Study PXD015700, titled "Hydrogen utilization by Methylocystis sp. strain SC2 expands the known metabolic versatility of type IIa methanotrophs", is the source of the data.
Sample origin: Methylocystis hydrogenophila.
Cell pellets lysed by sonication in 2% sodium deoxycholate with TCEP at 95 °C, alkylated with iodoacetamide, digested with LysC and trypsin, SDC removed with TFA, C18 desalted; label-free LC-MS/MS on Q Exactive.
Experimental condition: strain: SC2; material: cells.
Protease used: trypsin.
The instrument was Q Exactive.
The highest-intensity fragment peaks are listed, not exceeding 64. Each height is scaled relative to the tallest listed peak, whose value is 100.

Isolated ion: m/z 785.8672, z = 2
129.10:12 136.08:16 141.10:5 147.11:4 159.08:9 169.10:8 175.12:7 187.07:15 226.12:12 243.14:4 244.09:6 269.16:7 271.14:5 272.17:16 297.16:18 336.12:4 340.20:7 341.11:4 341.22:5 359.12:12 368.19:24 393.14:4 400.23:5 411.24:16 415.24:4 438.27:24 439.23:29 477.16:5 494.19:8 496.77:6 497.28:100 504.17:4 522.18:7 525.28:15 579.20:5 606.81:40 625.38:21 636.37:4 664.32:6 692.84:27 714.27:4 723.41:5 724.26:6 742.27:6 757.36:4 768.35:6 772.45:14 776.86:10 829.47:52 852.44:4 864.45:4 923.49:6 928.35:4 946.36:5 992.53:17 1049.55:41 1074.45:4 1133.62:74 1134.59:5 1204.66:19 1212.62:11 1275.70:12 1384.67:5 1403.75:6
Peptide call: GEGDYGYGFKPGAPR
Reliability: 0.99
Other possibilities: none
Formula: C71H99N19O22; Calculated monoisotopic mass: 1569.7212 Da; Explained intensity: 64%; Bond coverage: 13 of 14; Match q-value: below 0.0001
Matched peaks:
129.10 12 ?
136.08 16 imm Y
141.10 5 internal AP-CO
147.11 4 ?
159.08 9 a_2
169.10 8 internal AP
175.12 7 y_1
187.07 15 b_2
226.12 12 internal PGA
243.14 4 ?
244.09 6 b_3
269.16 7 ?
271.14 5 ?
272.17 16 y_2
297.16 18 ?
336.12 4 internal GDY
340.20 7 ?
341.11 4 b_4-H2O
341.22 5 ?
359.12 12 b_4
368.19 24 ?
393.14 4 internal GDYG
400.23 5 y_4
411.24 16 ?
415.24 4 y_8++
438.27 24 ?
439.23 29 ?
477.16 5 ?
494.19 8 a_5
496.77 6 y_9++
497.28 100 y_5
504.17 4 b_5-H2O
522.18 7 b_5
525.28 15 y_10++
579.20 5 b_6
606.81 40 y_11++
625.38 21 y_6
636.37 4 ?
664.32 6 y_12++
692.84 27 y_13++
714.27 4 a_7
723.41 5 ?
724.26 6 b_7-H2O
742.27 6 b_7
757.36 4 y_14++
768.35 6 ?
772.45 14 y_7
776.86 10 parent-H2O++
829.47 52 y_8
852.44 4 ?
864.45 4 ?
923.49 6 ?
928.35 4 b_9-H2O
946.36 5 b_9
992.53 17 y_9
1049.55 41 y_10
1074.45 4 b_10
1133.62 74 ?
1134.59 5 ?
1204.66 19 ?
1212.62 11 y_11
1275.70 12 ?
1384.67 5 y_13
1403.75 6 ?